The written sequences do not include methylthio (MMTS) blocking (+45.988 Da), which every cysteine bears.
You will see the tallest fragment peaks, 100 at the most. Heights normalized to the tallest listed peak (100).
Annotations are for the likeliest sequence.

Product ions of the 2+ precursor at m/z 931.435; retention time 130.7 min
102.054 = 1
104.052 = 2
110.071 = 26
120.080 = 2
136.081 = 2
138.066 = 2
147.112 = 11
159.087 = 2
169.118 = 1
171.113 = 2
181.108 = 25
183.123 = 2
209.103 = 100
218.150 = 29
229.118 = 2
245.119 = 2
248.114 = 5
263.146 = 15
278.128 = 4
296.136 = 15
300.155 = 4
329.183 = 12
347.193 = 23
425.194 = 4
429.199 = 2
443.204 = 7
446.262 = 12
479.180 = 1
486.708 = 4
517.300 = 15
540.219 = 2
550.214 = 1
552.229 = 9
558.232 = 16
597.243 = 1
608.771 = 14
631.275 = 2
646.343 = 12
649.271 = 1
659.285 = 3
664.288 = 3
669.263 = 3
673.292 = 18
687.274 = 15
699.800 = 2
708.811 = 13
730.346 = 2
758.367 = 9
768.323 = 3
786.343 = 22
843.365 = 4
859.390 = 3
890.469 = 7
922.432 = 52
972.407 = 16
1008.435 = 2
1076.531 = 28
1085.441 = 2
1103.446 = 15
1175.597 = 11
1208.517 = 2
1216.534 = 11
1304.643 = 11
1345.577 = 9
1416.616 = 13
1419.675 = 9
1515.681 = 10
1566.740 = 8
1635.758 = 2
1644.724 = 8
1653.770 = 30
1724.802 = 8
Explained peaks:
y(1) +K 147.112
y(2) +A 218.150
y(3) +E 347.193
y(4) +V 446.262
y(5) +A 517.300
y(6) +E 646.343
y(8) +MI 890.469
y(10) +GE 1076.531
y(11) +V 1175.597
y(12) +E 1304.643
y(13) +D 1419.675
y(14) +F 1566.740
y(15) +S 1653.770
y(16) +A 1724.802
b(2) +HA 209.103
b(3) +S 296.136
b(4) +F 443.204
b(5) +D 558.232
b(6) +E 687.274
b(7) +V 786.343
b(8) +G 843.365
b(9) +E 972.407
b(9)++ 486.708
b(10) +M 1103.446
b(10)++ 552.229
b(11) +I 1216.534
b(11)++ 608.771
b(12) +E 1345.577
b(12)++ 673.292
b(13) +A 1416.616
b(13)++ 708.811
b(14) +V 1515.681
b(15) +E 1644.724
y(3)-H2O 329.183
y(15)-H2O 1635.758
b(3)-H2O 278.128
b(4)-H2O 425.194
b(5)-H2O 540.219
b(6)-H2O 669.263
b(10)-H2O 1085.441
b(12)-H2O++ 664.288
b(13)-H2O++ 699.800
a(2) 181.108
p-H2O++ 922.432
internal AV 171.113
internal EV 229.118
internal EAV 300.155
internal EAVE 429.199
internal SFDE 479.180
E immonium 102.054
M immonium 104.052
H immonium 110.071
F immonium 120.080
Rank 1: HASFDEVGEMIEAVEAK
Probability correct: 0.99
Elemental formula: C80H124N20O29S
Monoisotopic mass: 1860.8564 Da
Intensity explained: 92%
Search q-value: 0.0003
Protein match: Uncharacterized protein (HPBE_LOCUS10477, A0A183FRK5)
Residues: 151-167
Organism: Heligmosomoides polygyrus
Order taken from the database: none

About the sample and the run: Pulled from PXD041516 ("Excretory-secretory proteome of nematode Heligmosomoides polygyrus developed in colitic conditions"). Sample origin: Heligmosomoides polygyrus bakeri. Sample conditions: material: excretory-secretory products; time: L4 stage (6 days post infection). Protease for the digest: trypsin. The instrument was LTQ Orbitrap Elite.